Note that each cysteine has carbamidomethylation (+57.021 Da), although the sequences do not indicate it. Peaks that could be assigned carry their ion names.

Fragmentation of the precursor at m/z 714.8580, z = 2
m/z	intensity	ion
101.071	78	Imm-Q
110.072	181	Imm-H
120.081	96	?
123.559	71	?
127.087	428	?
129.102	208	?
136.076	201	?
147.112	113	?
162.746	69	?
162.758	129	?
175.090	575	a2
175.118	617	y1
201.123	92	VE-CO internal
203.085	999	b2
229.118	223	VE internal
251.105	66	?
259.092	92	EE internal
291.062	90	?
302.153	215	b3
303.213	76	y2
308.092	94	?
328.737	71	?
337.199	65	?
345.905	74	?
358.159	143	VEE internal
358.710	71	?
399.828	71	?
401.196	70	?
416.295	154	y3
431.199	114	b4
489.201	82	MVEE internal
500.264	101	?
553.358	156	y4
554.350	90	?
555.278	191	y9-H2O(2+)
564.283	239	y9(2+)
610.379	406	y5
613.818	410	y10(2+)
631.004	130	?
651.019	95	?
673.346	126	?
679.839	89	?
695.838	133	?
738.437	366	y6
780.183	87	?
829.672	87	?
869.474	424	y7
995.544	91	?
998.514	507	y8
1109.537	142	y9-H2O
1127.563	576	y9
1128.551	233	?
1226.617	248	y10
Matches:
* AMVEEMQGHLKR	99%
Chemical formula: C59H101N19O18S2
Theoretical neutral mass: 1427.7013 Da
Error: +0.1 ppm
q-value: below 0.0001
Residues the ladder does not order: A1-M2

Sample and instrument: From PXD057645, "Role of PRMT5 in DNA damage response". In terms of species, the sample is from Homo sapiens. Enzyme: trypsin. Mass spectrometer Orbitrap Exploris 240, fragmentation HCD.